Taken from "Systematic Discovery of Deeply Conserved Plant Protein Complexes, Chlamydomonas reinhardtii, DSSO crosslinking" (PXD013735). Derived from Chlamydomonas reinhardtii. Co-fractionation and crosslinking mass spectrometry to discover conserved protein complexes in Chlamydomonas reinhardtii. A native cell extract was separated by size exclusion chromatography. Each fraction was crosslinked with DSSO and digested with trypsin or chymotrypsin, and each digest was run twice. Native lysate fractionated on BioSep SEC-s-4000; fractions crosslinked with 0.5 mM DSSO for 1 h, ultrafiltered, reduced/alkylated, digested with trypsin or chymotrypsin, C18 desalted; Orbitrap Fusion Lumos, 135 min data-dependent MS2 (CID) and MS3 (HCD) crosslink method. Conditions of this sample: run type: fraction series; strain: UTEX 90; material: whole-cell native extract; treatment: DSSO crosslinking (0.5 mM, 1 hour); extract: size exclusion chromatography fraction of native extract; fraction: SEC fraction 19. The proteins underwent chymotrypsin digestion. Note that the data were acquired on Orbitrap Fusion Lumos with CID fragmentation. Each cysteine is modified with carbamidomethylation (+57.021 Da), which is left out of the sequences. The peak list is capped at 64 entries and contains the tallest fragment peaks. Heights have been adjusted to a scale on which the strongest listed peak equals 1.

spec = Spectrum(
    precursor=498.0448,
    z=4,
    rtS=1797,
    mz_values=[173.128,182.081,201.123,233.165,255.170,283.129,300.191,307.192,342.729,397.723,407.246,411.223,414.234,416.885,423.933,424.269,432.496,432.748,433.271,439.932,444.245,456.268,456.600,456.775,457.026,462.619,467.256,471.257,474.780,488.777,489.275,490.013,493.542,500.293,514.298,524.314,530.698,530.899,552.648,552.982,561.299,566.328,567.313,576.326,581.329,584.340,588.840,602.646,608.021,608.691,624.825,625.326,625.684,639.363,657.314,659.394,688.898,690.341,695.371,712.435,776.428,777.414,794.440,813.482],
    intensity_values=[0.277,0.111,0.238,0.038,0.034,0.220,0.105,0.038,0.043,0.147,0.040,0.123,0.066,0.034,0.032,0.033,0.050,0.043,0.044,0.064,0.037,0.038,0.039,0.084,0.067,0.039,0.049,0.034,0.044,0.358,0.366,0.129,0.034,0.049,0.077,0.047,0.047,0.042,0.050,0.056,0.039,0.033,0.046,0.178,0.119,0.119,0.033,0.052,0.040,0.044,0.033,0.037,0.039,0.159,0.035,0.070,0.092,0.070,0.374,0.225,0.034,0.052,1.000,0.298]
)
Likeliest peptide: TRNKLVTEEVAAKVRKF [90%]
Mods: none; Chemical formula: C88H153N27O25; Theoretical neutral mass: 1988.1531 Da; Mass error: -1.5 ppm; Bond coverage: 6 of 16; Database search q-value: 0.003; Source protein: Uridine 5'-monophosphate synthase (CHLRE_01g048950v5, A0A2K3E7W9); Residues: 212-228
Peak labels: b5 2+ (307.192); b7 2+ (407.246); precursor-H2O 4+ (493.542); b4 (500.293); y9 2+ (524.314); y10 2+ (588.840); b16 3+ (608.691); y11 2+ (639.363); y12 2+ (688.898); b6 (712.435); b7 (813.482)